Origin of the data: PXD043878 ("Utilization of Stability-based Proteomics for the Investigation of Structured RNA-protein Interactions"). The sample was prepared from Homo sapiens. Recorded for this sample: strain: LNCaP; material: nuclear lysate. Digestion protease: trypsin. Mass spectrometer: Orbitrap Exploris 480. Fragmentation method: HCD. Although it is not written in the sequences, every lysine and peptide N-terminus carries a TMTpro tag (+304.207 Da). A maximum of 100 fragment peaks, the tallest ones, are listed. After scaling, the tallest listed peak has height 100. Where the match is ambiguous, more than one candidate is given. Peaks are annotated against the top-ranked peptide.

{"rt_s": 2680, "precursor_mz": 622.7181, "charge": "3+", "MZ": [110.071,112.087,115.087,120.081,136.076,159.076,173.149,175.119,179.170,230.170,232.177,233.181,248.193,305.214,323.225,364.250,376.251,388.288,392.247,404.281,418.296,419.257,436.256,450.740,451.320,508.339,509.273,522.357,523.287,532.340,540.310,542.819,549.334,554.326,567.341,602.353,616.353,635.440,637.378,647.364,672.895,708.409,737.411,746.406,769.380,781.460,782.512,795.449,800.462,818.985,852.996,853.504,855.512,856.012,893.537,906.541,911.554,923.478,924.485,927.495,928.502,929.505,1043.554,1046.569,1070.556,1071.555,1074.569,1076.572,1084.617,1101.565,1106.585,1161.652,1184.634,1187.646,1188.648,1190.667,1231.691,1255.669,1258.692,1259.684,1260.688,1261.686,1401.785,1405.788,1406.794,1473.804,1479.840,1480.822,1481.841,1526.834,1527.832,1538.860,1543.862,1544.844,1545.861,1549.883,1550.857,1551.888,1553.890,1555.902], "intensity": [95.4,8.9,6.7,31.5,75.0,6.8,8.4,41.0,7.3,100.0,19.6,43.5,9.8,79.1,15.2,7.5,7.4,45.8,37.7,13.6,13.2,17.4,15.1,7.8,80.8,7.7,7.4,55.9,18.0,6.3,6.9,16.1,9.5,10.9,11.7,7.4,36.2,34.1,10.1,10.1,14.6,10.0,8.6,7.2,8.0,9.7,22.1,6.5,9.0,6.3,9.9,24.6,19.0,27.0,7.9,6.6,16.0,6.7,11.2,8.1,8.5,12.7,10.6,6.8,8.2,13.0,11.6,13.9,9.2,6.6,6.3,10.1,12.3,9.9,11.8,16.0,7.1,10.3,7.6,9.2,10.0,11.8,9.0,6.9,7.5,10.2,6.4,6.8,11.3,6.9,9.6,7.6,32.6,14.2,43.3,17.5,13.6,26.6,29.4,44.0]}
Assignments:
451.320 y1
522.357 y2
635.440 y3
782.512 y4
911.554 y5
392.247 b1
523.287 b2
542.819 b4++
1231.691 b5
616.353 b5++
672.895 b6++
708.409 b7++
893.537 y5-H2O
364.250 a1
120.081 immonium F
305.214 cleaved tag
Proposed sequence: SMKEFLAK
Conf.: near certain
PTMs: only the fixed ones
Chemical formula: C67[13C]21H147N13[15N]6O21S
Intensity explained: 26%